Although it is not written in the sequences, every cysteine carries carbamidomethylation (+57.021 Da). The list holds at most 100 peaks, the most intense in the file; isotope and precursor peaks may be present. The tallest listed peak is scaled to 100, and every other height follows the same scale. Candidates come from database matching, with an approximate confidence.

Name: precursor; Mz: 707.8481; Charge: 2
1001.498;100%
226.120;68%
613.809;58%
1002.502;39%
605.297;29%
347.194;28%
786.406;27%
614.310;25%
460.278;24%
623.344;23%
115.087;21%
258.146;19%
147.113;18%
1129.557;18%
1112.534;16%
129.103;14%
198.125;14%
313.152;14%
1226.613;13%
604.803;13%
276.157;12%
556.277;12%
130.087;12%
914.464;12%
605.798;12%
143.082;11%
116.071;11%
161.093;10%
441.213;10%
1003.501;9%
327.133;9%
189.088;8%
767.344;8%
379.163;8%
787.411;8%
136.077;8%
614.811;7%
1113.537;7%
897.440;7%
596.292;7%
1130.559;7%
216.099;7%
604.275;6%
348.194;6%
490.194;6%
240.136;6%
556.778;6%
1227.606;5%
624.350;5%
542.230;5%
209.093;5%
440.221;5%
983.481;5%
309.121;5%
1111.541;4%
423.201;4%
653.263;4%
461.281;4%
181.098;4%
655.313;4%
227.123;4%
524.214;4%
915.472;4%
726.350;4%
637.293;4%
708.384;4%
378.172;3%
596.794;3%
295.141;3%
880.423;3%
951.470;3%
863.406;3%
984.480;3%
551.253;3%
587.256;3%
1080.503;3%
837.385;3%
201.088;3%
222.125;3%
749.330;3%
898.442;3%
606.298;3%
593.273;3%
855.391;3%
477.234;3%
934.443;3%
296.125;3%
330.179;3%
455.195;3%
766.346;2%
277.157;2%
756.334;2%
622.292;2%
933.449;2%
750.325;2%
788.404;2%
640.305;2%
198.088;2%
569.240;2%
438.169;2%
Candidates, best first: {"STPQSQYYLAEK": "near certain"}
Modified residues: none; Molecular formula: C63H95N15O22; Theoretical neutral mass: 1413.6776 Da; Mass error: +2.9 ppm; Source protein: Tyrosine-protein kinase BTK (BTK, Q06187); Protein's organism: Homo sapiens; Neutral mass: 1413.682 Da; Order taken from the database: S1-T2
Assigned peaks: y1-18 129.103; y1-17 130.087; imm. Y 136.077; y1 147.113; a2 161.093; b2 189.088; QS-18 internal 198.088; PQ-28 internal 198.125; AE internal 201.088; QS internal 216.099; PQ internal 226.120; PQ internal M+1 227.123; a3 258.146; y2 276.157; YL internal 277.157; PQS-18 internal 295.141; PQS internal 313.152; YY internal 327.133; y3 347.194; YLA internal 348.194; SQY internal 379.163; YYL internal 440.221; PQSQ internal 441.213; QYY internal 455.195; y4 460.278; y4 M+1 461.281; YLAE internal 477.234; SQYY internal 542.230; y9-18^2+ 556.277; y9-18^2+ M+1 556.778; PQSQY internal 604.275; y10-18^2+ 604.803; y10-17^2+ 605.297; y10-17^2+ M+1 605.798; y10-17^2+ M+2 606.298; y10^2+ 613.809; y10^2+ M+1 614.310; y10^2+ M+2 614.811; y5 623.344; y5 M+1 624.350; PQSQYY internal 767.344; y6 786.406; y6 M+1 787.411; y7-17 897.440; y7-17 M+1 898.442; y7 914.464; y7 M+1 915.472; y8-18 983.481; y8-18 M+1 984.480; y8 1001.498; y8 M+1 1002.502; y8 M+2 1003.501; y9-18 1111.541; y9-17 1112.534; y9-17 M+1 1113.537; y9 1129.557; y9 M+1 1130.559; y10 1226.613; y10 M+1 1227.606

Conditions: Species of origin: Homo sapiens. Fragmented using HCD.